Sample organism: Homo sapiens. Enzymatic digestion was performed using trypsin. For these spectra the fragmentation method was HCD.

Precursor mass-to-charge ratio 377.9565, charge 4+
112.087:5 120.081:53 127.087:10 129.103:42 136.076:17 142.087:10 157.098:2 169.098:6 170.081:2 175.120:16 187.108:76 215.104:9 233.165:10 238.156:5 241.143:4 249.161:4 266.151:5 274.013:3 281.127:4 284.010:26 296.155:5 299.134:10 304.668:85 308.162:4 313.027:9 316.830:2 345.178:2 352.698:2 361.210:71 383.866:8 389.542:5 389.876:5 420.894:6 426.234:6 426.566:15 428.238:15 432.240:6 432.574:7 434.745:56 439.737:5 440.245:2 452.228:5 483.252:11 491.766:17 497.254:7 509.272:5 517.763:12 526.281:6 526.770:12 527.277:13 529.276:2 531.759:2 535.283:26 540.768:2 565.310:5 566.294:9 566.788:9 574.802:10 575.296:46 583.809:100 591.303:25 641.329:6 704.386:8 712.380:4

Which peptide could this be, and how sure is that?
DVKPSNFLYNRR (99%)

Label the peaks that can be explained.
112.087 -> imm. R-NH3, 120.081 -> imm. F, 136.076 -> imm. Y, 175.120 -> y1+, 187.108 -> a2+, 215.104 -> b2+, 241.143 -> y5+++, 281.127 -> int. PSN-H2O, 296.155 -> y4-NH3++, 299.134 -> int. PSN, 304.668 -> y4++, 352.698 -> y5-NH3++, 361.210 -> y5++, 389.542 -> y9+++, 389.876 -> y9+++ 13C, 426.234 -> y6-NH3++, 428.238 -> y3-NH3+, 432.240 -> y10+++, 432.574 -> y10+++ 13C, 434.745 -> y6++, 483.252 -> y7-NH3++, 491.766 -> y7++, 509.272 -> b5-H2O+, 526.281 -> y8-H2O++, 526.770 -> y8-NH3++, 527.277 -> y8-NH3++ 13C, 535.283 -> y8++, 574.802 -> y9-H2O++, 575.296 -> y9-NH3++, 583.809 -> y9++, 591.303 -> y4-NH3+, 641.329 -> b6+, 704.386 -> y5-NH3+

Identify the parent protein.
Cell division cycle 7-related protein kinase (CDC7, O00311), residues 177 to 188.

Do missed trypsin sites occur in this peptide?
Missed cleavage count: 1; located after R11.